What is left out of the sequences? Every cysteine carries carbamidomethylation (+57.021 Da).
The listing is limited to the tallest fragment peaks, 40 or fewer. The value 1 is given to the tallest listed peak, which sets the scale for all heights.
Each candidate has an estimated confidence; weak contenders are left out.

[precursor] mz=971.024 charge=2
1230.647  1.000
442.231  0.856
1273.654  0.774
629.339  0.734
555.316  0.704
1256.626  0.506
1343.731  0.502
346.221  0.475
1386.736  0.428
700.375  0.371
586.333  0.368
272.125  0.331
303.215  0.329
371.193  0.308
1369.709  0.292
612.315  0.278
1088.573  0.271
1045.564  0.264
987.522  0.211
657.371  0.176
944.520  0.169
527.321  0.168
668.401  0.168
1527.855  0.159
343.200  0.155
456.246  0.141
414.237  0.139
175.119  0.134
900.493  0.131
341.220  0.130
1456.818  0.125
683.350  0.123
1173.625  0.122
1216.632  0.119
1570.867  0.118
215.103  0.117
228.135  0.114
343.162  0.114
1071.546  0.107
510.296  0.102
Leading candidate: DVGVAIIGQTSSLAPADK[+43.0058]R
ID confidence: 90%
Theoretical neutral mass: 1940.0327 Da; Share of listed intensity explained: 70%; Measured neutral mass: 1940.033 Da; Residues the ladder does not order: D1-V2, S12-L13, P15-D17
Labelled peaks: 442.231 -> b5; 1273.654 -> y12; 629.339 -> y5; 555.316 -> b6; 1256.626 -> y12-NH3; 346.221 -> y2; 1386.736 -> y13; 700.375 -> y6; 272.125 -> b3; 371.193 -> b4; 1369.709 -> y13-NH3; 612.315 -> y5-NH3; 1088.573 -> y10; 987.522 -> y9; 527.321 -> a6; 668.401 -> b7; 343.200 -> a4; 414.237 -> a5; 175.119 -> y1; 900.493 -> y8; 341.220 -> GVAI internal; 683.350 -> y6-NH3; 1216.632 -> y11; 1570.867 -> y15; 215.103 -> b2; 228.135 -> GVA internal; 1071.546 -> y10-NH3

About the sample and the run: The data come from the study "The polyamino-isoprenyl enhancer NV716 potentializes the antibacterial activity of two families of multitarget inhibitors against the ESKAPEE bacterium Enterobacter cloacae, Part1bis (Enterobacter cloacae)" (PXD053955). Species: Enterobacter cloacae. Conditions of this sample: strain: ATCC 23355; material: cell lysate; extract: streptavidin enrichment of click-labelled proteins. Digestion protease: trypsin. Run on Q Exactive Plus. These are deconvoluted peaks, so an ion of higher charge, the precursor included, can appear at its 1+ m/z.